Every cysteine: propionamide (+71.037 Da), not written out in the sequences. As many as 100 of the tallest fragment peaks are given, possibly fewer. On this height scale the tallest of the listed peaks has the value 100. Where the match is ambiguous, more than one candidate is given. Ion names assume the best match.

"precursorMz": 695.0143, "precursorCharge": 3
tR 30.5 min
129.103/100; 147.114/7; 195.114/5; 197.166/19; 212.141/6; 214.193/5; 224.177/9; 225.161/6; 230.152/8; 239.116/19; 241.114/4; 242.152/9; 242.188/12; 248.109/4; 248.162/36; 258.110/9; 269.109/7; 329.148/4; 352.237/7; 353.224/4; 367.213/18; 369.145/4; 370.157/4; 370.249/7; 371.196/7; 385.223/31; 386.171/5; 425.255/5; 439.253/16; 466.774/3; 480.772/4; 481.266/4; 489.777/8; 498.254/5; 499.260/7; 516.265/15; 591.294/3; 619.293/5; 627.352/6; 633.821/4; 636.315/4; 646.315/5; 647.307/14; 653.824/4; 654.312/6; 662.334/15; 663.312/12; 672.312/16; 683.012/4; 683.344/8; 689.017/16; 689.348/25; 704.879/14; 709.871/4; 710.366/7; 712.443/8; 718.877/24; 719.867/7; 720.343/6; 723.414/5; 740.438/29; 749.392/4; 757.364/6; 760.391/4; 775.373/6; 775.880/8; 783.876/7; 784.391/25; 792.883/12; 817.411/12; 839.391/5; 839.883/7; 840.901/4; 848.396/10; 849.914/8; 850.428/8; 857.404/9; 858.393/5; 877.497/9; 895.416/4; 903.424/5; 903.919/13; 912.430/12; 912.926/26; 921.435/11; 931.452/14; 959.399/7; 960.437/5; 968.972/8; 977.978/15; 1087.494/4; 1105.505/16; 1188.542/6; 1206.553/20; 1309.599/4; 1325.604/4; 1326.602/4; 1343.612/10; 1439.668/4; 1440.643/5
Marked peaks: 147.114 (y1 +K); 248.162 (y2 +T); 385.223 (y3 +H); 516.265 (y4 +M); 647.307 (y5 +M); 760.391 (y6 +L); 817.411 (y7 +G); 931.452 (y8 +N); 1105.505 (y9 +C); 1206.553 (y10 +T); 1343.612 (y11 +H); 672.312 (y11^2+); 757.364 (y13^2+ +GI); 792.883 (y14^2+ +A); 857.404 (y15^2+ +E); 921.435 (y16^2+ +Q); 977.978 (y17^2+ +L); 242.188 (b2 +KL); 370.249 (b3 +Q); 627.352 (b6 +EAG); 740.438 (b7 +I); 877.497 (b8 +H); 439.253 (b8^2+); 489.777 (b9^2+ +T); 633.821 (b11^2+ +CN); 662.334 (b12^2+ +G); 718.877 (b13^2+ +L); 784.391 (b14^2+ +M); 849.914 (b15^2+ +M); 968.972 (b17^2+ +HT); 129.103 (y1-18); 230.152 (y2-18); 367.213 (y3-18); 498.254 (y4-18); 1087.494 (y9-18); 1188.542 (y10-18); 1325.604 (y11-18); 1439.668 (y12-17); 720.343 (y12-17^2+); 783.876 (y14-18^2+); 848.396 (y15-18^2+); 912.430 (y16-18^2+); 912.926 (y16-17^2+); 224.177 (b2-18); 225.161 (b2-17); 352.237 (b3-18); 353.224 (b3-17); 723.414 (b7-17); 480.772 (b9-18^2+); 481.266 (b9-17^2+); 653.824 (b12-17^2+); 709.871 (b13-18^2+); 710.366 (b13-17^2+); 775.880 (b14-17^2+); 214.193 (a2); 712.443 (a7); 689.017 (parent-18^3+); 689.348 (parent-17^3+); 239.116 (internal HT); 241.114 (internal MH-28); 242.152 (internal LQ); 258.110 (internal QE); 269.109 (internal MH); 329.148 (internal QEA); 370.157 (internal MHT); 371.196 (internal LQE); 386.171 (internal QEAG); 1326.602 (y11-18 isotope)
Plausible peptides:
1. KLQEAGIHTCNGLMMHTK	0.99
Mods: only the fixed ones
Mass error: +1.8 ppm
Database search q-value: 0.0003
Neutral mass: 2082.021 Da

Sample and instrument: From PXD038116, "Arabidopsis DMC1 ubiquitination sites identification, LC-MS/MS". Sample conditions: organism: Arabidopsis thaliana; material: recombinant DMC1 protein purified from Escherichia coli; treatment: in vitro ubiquitination assay. Proteolytic enzyme: trypsin. The instrument used was Orbitrap Fusion Lumos.